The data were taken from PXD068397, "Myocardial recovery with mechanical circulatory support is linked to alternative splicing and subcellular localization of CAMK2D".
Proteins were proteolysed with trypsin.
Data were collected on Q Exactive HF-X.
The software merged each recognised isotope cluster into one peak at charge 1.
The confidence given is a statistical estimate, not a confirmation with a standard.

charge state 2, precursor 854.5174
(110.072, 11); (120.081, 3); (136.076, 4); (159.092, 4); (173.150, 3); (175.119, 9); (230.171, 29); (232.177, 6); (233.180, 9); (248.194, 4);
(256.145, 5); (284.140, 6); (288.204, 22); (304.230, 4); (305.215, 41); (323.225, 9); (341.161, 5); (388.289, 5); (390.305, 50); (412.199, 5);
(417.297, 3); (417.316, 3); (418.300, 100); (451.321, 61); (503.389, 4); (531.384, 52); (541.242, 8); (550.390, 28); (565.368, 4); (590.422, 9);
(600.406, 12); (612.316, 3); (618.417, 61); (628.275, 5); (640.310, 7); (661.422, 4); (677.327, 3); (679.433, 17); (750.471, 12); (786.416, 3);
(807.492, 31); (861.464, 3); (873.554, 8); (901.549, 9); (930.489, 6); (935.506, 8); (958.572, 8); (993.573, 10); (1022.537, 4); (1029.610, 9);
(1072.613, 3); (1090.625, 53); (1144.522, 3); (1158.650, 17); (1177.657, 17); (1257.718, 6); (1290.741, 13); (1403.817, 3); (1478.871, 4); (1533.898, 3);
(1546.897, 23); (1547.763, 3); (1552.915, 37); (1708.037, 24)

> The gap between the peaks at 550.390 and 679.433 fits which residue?
Here the gap is 129.043, a match for glutamate (E) with its residue mass of 129.043.

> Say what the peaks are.
418.300	b1
618.417	b3
451.321	y1
1090.625	y7
531.384	b2
390.305	a1
305.215	cleaved tag
807.492	y5
550.390	y2
1708.037	parent
679.433	y3
1177.657	y8
1158.650	b8
1290.741	y9
750.471	y4
600.406	b3-H2O
993.573	y6
901.549	b5
590.422	a3
1029.610	b7
873.554	a5
958.572	b6
541.242	int(PWGAE)
640.310	int(PWGAEV)
1257.718	b9
284.140	int(PW)
412.199	int(PWGA)
341.161	int(PWG)
256.145	int(PW-CO)
503.389	a2
159.092	W immonium
661.422	y3-H2O
1072.613	y7-H2O

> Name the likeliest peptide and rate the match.
* (tmtpro)-ILSPWGAEVK(tmtpro), 99%

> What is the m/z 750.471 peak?
The annotation at m/z 750.471 is y4, which stands for the last 4 residues (AEVK), charge 1+.

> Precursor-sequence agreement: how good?
Referenced to the computed m/z of 854.5181, the error is -0.8 ppm.

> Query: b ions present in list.
b1, b2, b3, b5, b6, b7, b8 and b9.

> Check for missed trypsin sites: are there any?
None.